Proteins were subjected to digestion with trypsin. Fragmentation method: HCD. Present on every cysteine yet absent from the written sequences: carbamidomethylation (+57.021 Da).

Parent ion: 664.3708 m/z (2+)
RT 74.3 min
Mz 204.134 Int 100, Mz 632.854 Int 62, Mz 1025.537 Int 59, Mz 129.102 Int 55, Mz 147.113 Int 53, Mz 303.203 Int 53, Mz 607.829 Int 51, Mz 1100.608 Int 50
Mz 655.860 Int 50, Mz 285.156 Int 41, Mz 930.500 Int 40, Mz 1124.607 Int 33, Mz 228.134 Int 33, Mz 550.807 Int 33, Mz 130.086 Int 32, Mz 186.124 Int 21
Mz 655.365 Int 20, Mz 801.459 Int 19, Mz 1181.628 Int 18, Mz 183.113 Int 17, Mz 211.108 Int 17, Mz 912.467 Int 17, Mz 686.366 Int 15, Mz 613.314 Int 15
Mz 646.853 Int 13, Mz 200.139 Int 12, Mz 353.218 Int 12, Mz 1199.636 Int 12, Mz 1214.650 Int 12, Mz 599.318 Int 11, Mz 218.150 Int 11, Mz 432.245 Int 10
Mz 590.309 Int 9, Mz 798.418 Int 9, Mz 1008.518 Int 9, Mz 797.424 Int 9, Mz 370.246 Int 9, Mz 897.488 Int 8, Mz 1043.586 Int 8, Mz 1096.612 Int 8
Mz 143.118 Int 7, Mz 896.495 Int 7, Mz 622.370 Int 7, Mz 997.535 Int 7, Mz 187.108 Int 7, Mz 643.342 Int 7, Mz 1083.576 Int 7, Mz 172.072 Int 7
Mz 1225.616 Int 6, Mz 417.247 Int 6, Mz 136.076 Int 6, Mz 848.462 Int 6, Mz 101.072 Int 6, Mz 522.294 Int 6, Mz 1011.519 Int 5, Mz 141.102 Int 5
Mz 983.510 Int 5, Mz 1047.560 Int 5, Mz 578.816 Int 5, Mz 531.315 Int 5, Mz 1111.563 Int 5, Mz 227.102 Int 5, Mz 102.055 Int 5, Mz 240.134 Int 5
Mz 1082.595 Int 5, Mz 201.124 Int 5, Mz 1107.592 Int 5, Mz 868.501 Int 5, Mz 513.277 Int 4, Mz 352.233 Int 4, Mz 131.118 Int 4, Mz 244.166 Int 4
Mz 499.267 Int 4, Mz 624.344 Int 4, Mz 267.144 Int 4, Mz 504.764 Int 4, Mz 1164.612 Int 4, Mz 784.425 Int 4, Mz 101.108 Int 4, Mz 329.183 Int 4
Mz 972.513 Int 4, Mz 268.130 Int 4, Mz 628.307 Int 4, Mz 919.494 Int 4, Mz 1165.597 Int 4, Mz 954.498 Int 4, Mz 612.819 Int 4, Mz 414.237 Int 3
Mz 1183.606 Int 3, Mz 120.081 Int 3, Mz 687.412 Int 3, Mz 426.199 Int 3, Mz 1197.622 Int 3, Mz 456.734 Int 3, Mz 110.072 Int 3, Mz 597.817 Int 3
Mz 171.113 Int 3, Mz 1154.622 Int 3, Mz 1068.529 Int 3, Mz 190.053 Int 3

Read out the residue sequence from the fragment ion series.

The precursor sits at m/z 664.3708 with charge 2+, so the neutral mass is 1326.727 Da.

Series: y; read from: C-terminus; start: water plus a proton (19.018):
y1 147.113: +128.095 = K
y2 204.134: +57.021 = G
y3 303.203: +99.069 = V
y4 432.245: +129.042 = E
y5 531.315: +99.070 = V
y6 687.412: +156.097 = R
y7 801.459: +114.047 = N
y8 930.500: +129.041 = E
y9 1043.586: +113.086 = L/I
y10 1100.608: +57.022 = G
y11 1214.650: +114.042 = N
Gap between the last y ion and the whole peptide (MH+): 113.08 = L/I

b ladder, read from the N-terminal end, beginning with a proton (1.007):
b2 228.134: +227.127 = tentatively A + R, or L/I + N, or Q + V, order unknown
b3 285.156: +57.022 = G
b 797.424: +512.268 = an open gap
b 896.495: +99.071 = V
b 1025.537: +129.042 = E
b 1124.607: +99.070 = V
b 1181.628: +57.021 = G
Between the last b ion and the whole peptide (MH+ - H2O): 128.10 = K

Peptide match LNGLENRVEVGK; calc. mass 1326.726 Da. The ladders do not distinguish L from I.

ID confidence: 99%
Fragment matches: 101.108 -> imm(K), 102.055 -> imm(E), 129.102 -> y1-H2O+, 130.086 -> y1-NH3+, 143.118 -> GL-CO internal, 147.113 -> y1+, 171.113 -> GL internal, 172.072 -> NG internal, 186.124 -> y2-H2O+, 187.108 -> y2-NH3+, 200.139 -> a2+, 204.134 -> y2+, 211.108 -> b2-NH3+, 228.134 -> b2+, 267.144 -> b3-H2O+, 268.130 -> b3-NH3+, 285.156 -> b3+, 303.203 -> y3+, 414.237 -> y4-H2O+, 432.245 -> y4+, 504.764 -> b9-NH3++, 513.277 -> b9++, 522.294 -> y9++, 531.315 -> y5+, 550.807 -> y10++, 599.318 -> y11-NH3++, 607.829 -> y11++, 655.365 -> p-H2O++, 655.860 -> p-NH3++, 687.412 -> y6+, 784.425 -> y7-NH3+, 797.424 -> b7+, 801.459 -> y7+, 868.501 -> a8+, 896.495 -> b8+, 930.500 -> y8+, 1008.518 -> b9-NH3+, 1025.537 -> b9+, 1043.586 -> y9+, 1082.595 -> y10-H2O+, 1083.576 -> y10-NH3+, 1096.612 -> a10+, 1100.608 -> y10+, 1124.607 -> b10+, 1164.612 -> b11-NH3+, 1181.628 -> b11+, 1197.622 -> y11-NH3+, 1214.650 -> y11+